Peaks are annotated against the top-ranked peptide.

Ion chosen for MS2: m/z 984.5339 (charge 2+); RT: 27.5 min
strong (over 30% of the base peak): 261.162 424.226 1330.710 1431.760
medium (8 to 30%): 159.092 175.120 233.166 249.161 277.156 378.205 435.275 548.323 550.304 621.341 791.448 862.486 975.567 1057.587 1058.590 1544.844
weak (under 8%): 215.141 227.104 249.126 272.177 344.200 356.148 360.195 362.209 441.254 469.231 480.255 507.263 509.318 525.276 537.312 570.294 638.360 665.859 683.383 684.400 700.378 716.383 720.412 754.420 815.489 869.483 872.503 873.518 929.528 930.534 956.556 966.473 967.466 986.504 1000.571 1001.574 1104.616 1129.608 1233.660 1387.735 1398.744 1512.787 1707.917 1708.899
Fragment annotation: y1 (175.120), int IT (215.141), int PE (227.104), a2 (233.166), int IY-CO (249.161), b2 (261.162), int IY (277.156), int PEE (356.148), int YIT-H2O (360.195), int YIT (378.205), b3 (424.226), y3 (435.275), int PEEL (469.231), a4 (509.318), b4 (537.312), y4 (550.304), y5 (621.341), b5 (638.360), y12++ (665.859), y13++ (716.383), y6 (720.412), y7 (791.448), y8 (862.486), y9 (975.567), y10 (1104.616), y11 (1233.660), y12 (1330.710), y13 (1431.760), y14 (1544.844), y15 (1707.917)
Best hit: FIYITPEELAAVAN(+0.98)FIR 99%
Calculated monoisotopic mass: 1967.0404 Da
Precursor error: +6.5 ppm
Share of listed intensity explained: 74%
From protein: DDRGK domain-containing protein 1 (DDRGK1, Q96HY6)
Organism: Homo sapiens
Precursor neutral mass: 1967.053 Da
Stretches of unproven order: F1-I2, F15-I16

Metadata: The sample is from Homo sapiens. Sample details: strain: MDA-MB-231; material: cells; genotype: stable expression of Flag-UFL1; treatment: MG132; anti-Flag pull-down of Flag-UFL1; time: 6 h MG132; extract: anti-Flag immunoprecipitate, in-gel tryptic digest. Cleaved with trypsin. Fragmentation: HCD; instrument: Q Exactive.